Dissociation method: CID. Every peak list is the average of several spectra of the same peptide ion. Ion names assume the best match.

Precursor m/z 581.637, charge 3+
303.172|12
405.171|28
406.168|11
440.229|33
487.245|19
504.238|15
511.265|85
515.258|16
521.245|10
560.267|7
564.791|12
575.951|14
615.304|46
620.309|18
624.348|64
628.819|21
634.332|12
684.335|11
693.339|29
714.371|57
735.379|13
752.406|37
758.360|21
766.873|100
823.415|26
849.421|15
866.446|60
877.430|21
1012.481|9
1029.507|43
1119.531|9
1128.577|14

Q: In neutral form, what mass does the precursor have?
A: 1741.889 Da [(m/z − 1.00728) × 3].

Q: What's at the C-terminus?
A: Arginine, i.e. R.

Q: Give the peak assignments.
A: 303.172 y2 +QR | 440.229 y3 +H | 511.265 y4 +A | 624.348 y5 +L | 752.406 y6 +Q | 866.446 y7 +N | 1029.507 y8 +Y | 515.258 y8++ | 1128.577 y9 +V | 564.791 y9++ | 628.819 y10++ +Q | 693.339 y11++ +E | 766.873 y12++ +F | 823.415 y13++ +I | 487.245 b4 | 615.304 b5 +Q | 714.371 b6 +V | 877.430 b7 +Y | 1119.531 b9 +NQ | 735.379 y6-NH3 | 849.421 y7-NH3 | 1012.481 y8-NH3 | 620.309 y10-NH3++ | 684.335 y11-H2O++ | 758.360 y12-NH3++ | 575.951 parent-NH3+++ | 405.171 internal FEQ | 406.168 internal YNQ | 504.238 internal FEQV

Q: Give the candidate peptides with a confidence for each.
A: PIFEQVYNQLAHQR
How sure: 99%

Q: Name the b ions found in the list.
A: b4, b5, b6, b7 and b9.

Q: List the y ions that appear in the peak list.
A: y2, y3, y4, y5, y6, y7, y8, y9, y10, y11, y12 and y13.